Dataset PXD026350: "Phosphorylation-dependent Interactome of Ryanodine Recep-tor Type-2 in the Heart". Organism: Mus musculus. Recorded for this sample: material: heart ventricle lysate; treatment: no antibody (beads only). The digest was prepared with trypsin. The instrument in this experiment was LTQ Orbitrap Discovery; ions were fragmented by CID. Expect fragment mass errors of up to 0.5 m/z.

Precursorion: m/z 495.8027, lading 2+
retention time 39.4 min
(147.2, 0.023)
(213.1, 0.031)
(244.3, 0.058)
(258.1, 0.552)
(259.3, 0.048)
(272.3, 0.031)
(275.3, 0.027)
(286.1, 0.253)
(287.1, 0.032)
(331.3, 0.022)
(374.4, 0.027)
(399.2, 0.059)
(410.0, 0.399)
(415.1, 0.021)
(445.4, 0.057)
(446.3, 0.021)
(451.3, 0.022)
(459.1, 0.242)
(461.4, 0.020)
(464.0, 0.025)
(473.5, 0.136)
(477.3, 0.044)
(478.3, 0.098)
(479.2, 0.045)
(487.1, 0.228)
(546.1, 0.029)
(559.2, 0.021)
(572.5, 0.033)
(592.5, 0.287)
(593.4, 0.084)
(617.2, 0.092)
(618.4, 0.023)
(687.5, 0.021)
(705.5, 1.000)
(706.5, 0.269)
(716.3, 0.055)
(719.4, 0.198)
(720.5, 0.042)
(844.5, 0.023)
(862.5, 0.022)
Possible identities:
- [Carbamidomethyl]-DIIFAVKK	0.80
- D[Carbamidomethyl]IIFAVKK	0.05
The site of the modification is ambiguous.
Protein's organism: Mus musculus
Assignments, taking the likeliest candidate: y6 at 705.5; a2 at 258.1; y7++ at 410.0; y5 at 592.5; y6 13C at 706.5; b2 at 286.1; prec-H2O++ at 487.1; b5 at 617.2; y5 13C at 593.4; b3 at 399.2; y4 at 445.4; b6 at 716.3; b4 at 546.1; y2 at 275.3; y3 at 374.4; b5 13C at 618.4; y1 at 147.2; b7 at 844.5; y6-H2O at 687.5; y4 13C at 446.3